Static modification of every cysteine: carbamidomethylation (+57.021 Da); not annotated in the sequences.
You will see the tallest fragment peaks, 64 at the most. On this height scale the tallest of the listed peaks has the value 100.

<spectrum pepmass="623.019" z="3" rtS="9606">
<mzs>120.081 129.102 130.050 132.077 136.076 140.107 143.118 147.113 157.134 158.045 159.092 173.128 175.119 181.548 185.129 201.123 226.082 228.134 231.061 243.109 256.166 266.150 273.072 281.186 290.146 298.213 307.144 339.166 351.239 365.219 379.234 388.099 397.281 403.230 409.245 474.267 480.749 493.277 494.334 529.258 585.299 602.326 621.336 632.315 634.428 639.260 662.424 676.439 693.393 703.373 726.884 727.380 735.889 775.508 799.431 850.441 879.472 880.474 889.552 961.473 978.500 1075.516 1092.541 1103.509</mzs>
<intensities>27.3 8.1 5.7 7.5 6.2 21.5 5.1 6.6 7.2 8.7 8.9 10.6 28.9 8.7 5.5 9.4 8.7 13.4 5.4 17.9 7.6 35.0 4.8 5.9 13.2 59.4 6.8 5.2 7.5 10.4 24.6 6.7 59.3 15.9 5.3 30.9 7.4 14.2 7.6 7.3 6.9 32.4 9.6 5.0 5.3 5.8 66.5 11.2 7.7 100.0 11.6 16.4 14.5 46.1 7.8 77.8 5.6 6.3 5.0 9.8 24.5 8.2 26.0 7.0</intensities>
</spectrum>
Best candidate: LK(+56.03)VPPAINQFTQALDR
Estimated probability: 85%
Calculated monoisotopic mass: 1866.0363 Da | Matched intensity: 79% | Cleavages seen: 13 of 15 | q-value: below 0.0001 | Species: Homo sapiens | Observed mass: 1866.035 Da | Order taken from the database: L1-K2, P5-A6
Fragment annotation: 175.119 is y1+, 290.146 is y2+, 403.230 is y3+, 474.267 is y4+, 602.326 is y5+, 703.373 is y6+, 850.441 is y7+, 978.500 is y8+, 1092.541 is y9+, 735.889 is y13++, 298.213 is b2+, 397.281 is b3+, 494.334 is b4+, 662.424 is b6+, 775.508 is b7+, 889.552 is b8+, 585.299 is y5-NH3+, 961.473 is y8-NH3+, 480.749 is y8-H2O++, 1075.516 is y9-NH3+, 726.884 is y13-H2O++, 727.380 is y13-NH3++, 281.186 is b2-NH3+, 634.428 is a6+, 157.134 is internal AI-CO, 185.129 is internal AI, 228.134 is internal IN, 243.109 is internal NQ, 266.150 is internal PPA, 365.219 is internal VPPA, 379.234 is internal PPAI, 493.277 is internal PPAIN, 621.336 is internal PPAINQ, 120.081 is Imm-F

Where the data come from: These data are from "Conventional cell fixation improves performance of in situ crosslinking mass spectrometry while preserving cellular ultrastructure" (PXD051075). The study's record names Escherichia coli and Homo sapiens. Sample details: strain: A549; material: cells; treatment: no fixation; dose: 1 mM labeling reagent; time: 30 min labeling; medium: Ham's F-12K with 10% FBS. Digestion: trypsin. Instrument: Orbitrap Eclipse (fragmentation by HCD).